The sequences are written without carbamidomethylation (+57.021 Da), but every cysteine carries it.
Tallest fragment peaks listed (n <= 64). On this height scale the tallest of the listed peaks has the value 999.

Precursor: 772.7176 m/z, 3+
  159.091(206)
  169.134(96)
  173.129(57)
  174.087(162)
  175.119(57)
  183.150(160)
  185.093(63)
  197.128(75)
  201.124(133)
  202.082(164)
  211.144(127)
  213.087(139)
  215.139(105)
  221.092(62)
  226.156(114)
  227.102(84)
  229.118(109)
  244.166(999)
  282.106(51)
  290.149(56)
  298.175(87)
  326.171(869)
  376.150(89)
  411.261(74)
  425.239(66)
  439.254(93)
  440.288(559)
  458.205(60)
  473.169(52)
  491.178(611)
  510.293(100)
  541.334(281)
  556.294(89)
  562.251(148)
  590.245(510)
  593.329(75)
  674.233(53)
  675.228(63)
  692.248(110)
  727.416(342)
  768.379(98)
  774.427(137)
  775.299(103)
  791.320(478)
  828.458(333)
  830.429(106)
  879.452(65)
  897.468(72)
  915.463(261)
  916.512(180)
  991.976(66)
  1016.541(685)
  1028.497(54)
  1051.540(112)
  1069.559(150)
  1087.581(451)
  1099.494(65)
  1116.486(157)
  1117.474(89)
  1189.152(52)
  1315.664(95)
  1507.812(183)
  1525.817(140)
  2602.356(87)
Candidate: NSPDYDVPIDIATSTWTPVPK (confidence 99%)
Calculated monoisotopic mass: 2315.1321 Da | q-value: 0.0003 | Taxon: Sordaria macrospora | Residues whose order the peaks leave open: N1-S2, P3-D6, P8-D10, T13-S14, P18-V19, P20-K21
Annotated peaks: 159.091 (imm W) | 169.134 (internal-VP-CO) | 174.087 (a2) | 183.150 (internal-PI-CO) | 185.093 (internal-SP) | 197.128 (internal-VP) | 201.124 (internal-ID-CO) | 202.082 (b2) | 211.144 (internal-PI) | 213.087 (internal-PD) | 226.156 (y2-H2O) | 229.118 (internal-ID) | 244.166 (y2) | 282.106 (b3-NH3) | 298.175 (internal-TPV) | 326.171 (internal-PID) | 376.150 (internal-PDY) | 425.239 (internal-DVPI) | 439.254 (internal-PIDI) | 440.288 (y4) | 491.178 (internal-PDYD) | 510.293 (internal-PIDIA) | 541.334 (y5) | 590.245 (internal-PDYDV) | 674.233 (b6-H2O) | 675.228 (b6-NH3) | 692.248 (b6) | 727.416 (y6) | 791.320 (b7) | 828.458 (y7) | 1016.541 (y9) | 1069.559 (y10-H2O) | 1087.581 (y10) | 1116.486 (b10) | 1507.812 (y14-H2O) | 1525.817 (y14)

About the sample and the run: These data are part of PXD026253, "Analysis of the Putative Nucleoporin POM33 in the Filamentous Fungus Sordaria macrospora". This sample is of Sordaria macrospora origin. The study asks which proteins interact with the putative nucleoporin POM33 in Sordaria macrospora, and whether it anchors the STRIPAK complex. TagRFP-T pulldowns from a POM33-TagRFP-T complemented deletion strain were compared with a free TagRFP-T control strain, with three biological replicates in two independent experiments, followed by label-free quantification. Conditions of this sample: material: mycelium; medium: biomalt maize medium (BMM), liquid; time: 3 days growth; extract: anti-TagRFP-T pulldown, in-gel tryptic digest. Proteolysis: trypsin. MS/MS acquired on Q Exactive HF. The software merged each recognised isotope cluster into one peak at charge 1.